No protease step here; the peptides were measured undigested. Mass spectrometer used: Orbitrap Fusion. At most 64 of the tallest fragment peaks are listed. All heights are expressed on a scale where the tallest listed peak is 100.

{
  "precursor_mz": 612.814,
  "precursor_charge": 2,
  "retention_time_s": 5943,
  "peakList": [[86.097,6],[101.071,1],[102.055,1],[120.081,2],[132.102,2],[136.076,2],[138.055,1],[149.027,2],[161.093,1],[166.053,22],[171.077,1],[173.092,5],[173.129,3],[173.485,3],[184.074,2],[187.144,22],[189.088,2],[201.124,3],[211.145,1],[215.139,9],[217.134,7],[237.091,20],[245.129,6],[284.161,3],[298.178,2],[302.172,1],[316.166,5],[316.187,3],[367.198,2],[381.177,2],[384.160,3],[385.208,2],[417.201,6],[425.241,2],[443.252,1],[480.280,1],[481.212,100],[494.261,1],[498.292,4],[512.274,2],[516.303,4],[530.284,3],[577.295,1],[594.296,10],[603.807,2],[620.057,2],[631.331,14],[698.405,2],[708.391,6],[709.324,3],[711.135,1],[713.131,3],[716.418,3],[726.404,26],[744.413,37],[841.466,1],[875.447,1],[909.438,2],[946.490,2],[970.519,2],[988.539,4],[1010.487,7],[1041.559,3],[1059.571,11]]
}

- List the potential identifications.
  TLTSLDIPFAM[+15.9949], very strong, 99%

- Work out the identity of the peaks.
  481.21 -> y4; 744.41 -> b7; 726.40 -> b7-H2O; 187.14 -> a2; 166.05 -> y1; 237.09 -> y2; 631.33 -> b6; 1059.57 -> b10; 594.30 -> y5; 215.14 -> b2; 1010.49 -> y9; 217.13 -> int(PF-CO); 245.13 -> int(PF); 86.10 -> immonium L/I; 417.20 -> int(TSLD); 173.09 -> y2-CH4SO; 316.17 -> int(PFA); 988.54 -> b9; 498.29 -> b5-H2O; 516.30 -> b5; 316.19 -> b3; 201.12 -> int(SL); 709.32 -> y6; 716.42 -> a7; 384.16 -> y3; 284.16 -> int(LTS-H2O); 173.13 -> int(SL-CO); 1041.56 -> b10-H2O; 970.52 -> b9-H2O; 909.44 -> y8; 120.08 -> immonium F; 189.09 -> int(TS); 603.81 -> parent-H2O 2+; 946.49 -> y9-CH4SO; 385.21 -> b4-H2O; 298.18 -> b3-H2O; 841.47 -> b8; 302.17 -> int(LTS); 102.06 -> y1-CH4SO; 171.08 -> int(TS-H2O); 161.09 -> int(TS-CO); 211.15 -> int(IP)